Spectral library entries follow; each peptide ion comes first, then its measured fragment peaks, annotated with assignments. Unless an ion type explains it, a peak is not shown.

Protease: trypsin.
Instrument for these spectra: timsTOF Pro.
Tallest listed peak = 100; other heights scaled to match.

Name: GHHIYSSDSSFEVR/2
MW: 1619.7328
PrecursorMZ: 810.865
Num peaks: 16
314.129 13 b3-H2O
332.142 43 b3
427.216 6 b4-H2O
445.226 46 b4
580.290 6 a5
608.287 7 b5
695.313 5 b6
713.829 100 y12^2
724.358 17 y6
782.353 6 b7
801.857 7 prec-H2O^2
926.407 8 y8
995.428 6 y9-H2O
1013.443 27 y9
1176.503 51 y10
1289.583 13 y11
P(correct): 0.99